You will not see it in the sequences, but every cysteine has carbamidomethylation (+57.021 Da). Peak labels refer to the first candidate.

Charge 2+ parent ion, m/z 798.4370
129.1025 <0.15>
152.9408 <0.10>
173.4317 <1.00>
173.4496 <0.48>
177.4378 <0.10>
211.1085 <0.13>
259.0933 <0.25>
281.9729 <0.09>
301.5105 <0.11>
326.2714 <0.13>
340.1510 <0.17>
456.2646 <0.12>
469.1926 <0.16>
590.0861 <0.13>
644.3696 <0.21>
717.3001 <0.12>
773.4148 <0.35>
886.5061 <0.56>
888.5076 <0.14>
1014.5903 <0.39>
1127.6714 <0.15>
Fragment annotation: 211.1085 b2, 259.0933 int. EE, 340.1510 b3, 469.1926 b4, 644.3696 y5, 773.4148 y6, 886.5061 y7, 1014.5903 y8, 1127.6714 y9
Match: [Gln->pyro-Glu]-QVEELKLENLELR
Confidence in the match: 99%
Chemical formula: C70H118N18O24
Calculated monoisotopic mass: 1594.8566 Da
Mass error: +1.8 ppm
Explained intensity: 47%
Cleavages seen: 7 of 12
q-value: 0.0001
Protein: Cancer-associated gene 1 protein homolog (Cage1, Q5IR70)
Residues: 545-557
Precursor neutral mass: 1594.859 Da
Stretches of unproven order: Q1-V2, N9-R13

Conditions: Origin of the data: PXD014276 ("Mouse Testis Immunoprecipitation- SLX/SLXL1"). Source species: Mus musculus. Sample details: material: testis lysate; treatment: SLX/SLXL1 antibody immunoprecipitation. Protease for the digest: trypsin. Which fragmentation method? HCD.